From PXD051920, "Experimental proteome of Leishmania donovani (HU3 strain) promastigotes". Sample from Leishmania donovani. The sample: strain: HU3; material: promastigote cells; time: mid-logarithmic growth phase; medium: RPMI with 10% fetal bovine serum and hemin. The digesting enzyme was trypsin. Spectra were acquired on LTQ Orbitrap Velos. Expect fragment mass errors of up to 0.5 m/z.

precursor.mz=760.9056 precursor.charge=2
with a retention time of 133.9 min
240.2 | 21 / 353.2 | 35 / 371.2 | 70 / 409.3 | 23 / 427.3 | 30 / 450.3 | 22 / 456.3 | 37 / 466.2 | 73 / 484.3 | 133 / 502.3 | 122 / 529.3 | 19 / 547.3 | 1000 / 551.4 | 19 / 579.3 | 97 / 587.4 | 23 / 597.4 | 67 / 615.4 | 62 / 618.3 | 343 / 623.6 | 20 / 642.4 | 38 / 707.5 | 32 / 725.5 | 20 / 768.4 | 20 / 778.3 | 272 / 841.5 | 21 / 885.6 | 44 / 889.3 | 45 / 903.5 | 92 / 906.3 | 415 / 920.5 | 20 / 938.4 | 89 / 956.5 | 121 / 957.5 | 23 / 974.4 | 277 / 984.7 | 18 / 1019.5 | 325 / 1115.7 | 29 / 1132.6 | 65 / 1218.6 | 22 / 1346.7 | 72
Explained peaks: b(4)-H2O = 371.2; y(3) = 450.3; b(5)-H2O = 484.3; b(5) = 502.3; y(4)-H2O = 529.3; y(4) = 547.3; a(6) = 587.4; b(6)-H2O = 597.4; b(6) = 615.4; y(5) = 618.3; y(10)²⁺ = 623.6; b(7)-H2O = 725.5; y(6) = 778.3; y(7)-NH3 = 889.3; b(8) = 903.5; y(7) = 906.3; b(9)-H2O = 956.5; b(9) = 974.4; y(8) = 1019.5; y(9)-NH3 = 1115.7; y(9) = 1132.6; b(11) = 1218.6; b(12) = 1346.7
Match: STSLLIQC[Carbamidomethyl]APFQR (prob. 99%)
Explained intensity: 85% | Bonds covered: 10 of 12 | Order taken from the database: S1-S3